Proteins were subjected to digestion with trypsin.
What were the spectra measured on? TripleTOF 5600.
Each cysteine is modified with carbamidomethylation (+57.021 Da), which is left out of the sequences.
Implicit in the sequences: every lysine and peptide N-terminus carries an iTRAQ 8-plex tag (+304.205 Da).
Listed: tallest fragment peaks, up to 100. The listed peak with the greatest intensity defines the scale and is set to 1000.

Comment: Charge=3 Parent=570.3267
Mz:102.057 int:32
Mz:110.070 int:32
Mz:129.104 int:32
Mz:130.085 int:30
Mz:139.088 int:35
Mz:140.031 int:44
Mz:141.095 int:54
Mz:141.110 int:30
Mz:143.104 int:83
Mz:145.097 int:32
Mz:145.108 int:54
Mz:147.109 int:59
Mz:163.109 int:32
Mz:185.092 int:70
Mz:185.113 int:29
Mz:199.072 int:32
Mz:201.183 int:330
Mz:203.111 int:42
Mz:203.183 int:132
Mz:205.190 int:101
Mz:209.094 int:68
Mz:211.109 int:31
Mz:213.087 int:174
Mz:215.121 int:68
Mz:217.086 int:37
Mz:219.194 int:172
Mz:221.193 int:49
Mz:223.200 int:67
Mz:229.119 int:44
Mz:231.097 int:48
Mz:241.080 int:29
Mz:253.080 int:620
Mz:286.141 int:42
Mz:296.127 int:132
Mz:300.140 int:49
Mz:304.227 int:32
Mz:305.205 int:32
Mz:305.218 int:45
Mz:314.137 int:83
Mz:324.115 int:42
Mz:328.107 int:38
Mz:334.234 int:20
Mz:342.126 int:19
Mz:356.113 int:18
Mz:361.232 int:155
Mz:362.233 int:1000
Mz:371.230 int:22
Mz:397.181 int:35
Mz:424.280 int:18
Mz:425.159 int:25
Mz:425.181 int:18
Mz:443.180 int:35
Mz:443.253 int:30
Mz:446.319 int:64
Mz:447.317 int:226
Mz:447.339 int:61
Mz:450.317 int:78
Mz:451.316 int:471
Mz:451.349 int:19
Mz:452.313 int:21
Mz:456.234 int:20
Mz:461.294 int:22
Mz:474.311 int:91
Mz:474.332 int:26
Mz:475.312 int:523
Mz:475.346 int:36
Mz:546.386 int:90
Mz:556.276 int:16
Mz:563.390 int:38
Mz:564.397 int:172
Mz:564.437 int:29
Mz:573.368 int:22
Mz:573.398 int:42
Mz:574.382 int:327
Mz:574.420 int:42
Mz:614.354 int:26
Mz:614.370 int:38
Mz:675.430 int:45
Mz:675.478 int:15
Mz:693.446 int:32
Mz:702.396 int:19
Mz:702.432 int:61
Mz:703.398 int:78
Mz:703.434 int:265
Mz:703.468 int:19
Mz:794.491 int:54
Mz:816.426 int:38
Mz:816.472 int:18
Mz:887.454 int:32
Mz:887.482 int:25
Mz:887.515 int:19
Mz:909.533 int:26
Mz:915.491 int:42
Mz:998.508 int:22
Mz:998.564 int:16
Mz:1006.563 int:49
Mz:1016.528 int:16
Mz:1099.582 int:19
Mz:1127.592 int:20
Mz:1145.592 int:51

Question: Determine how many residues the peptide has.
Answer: Residues: 10.

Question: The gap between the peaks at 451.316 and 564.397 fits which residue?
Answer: gap=113.081; residue=leucine or isoleucine (L/I); residue mass=113.084

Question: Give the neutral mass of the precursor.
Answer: That works out to 1707.958 Da: (m/z − 1.00728) × 3.

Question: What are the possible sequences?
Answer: GIVEPDTEIK 0.99

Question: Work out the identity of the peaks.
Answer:
451.316 → y1
564.397 → y2
693.446 → y3
794.491 → y4
909.533 → y5
1006.563 → y6
362.233 → b1
475.312 → b2
574.382 → b3
703.434 → b4
915.491 → b6
1145.592 → b8
675.430 → y3-H2O
998.564 → b7-H2O
1127.592 → b8-H2O
334.234 → a1
447.317 → a2
546.386 → a3
887.515 → a6
185.092 → internal PD-CO
213.087 → internal PD
229.119 → internal VE
231.097 → internal TE
324.115 → internal EPD-H2O
342.126 → internal EPD

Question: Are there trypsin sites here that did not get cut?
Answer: No.

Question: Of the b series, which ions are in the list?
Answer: b1, b2, b3, b4, b6 and b8.

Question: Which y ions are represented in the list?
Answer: y1, y2, y3, y4, y5 and y6.